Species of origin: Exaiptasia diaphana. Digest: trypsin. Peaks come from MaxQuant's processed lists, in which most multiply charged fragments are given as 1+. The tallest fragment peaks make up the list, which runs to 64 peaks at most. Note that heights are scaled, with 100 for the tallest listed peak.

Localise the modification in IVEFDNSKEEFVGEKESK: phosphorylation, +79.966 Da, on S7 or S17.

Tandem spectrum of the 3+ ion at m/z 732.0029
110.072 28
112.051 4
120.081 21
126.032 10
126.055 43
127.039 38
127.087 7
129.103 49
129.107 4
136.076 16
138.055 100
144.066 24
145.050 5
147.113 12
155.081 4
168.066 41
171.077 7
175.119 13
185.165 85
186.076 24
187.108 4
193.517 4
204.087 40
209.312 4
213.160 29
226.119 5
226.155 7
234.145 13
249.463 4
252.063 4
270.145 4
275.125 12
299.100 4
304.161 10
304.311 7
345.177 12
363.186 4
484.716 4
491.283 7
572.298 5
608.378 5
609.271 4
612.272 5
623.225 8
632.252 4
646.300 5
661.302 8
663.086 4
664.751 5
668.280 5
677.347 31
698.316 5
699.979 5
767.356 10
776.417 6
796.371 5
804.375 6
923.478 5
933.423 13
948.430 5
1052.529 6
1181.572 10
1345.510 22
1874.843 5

The ions y2 at 234.145, y6 at 677.347 and y10 at 1181.572 fit S7 and not S17. The modification is assigned to S7: IVEFDNS(+79.97)KEEFVGEKESK.

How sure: 0.99
Peak assignments: a2 at 185.165, y1-H2O at 129.103, y6 at 677.347, b2 at 213.160, immonium F at 120.081, y2 at 234.145, y1 at 147.113, y3-H2O at 345.177, y10 at 1181.572, y4 at 491.283, y9 at 1052.529, y14-H3PO4++ at 804.375, y7 at 776.417, y8 at 923.478, y3 at 363.186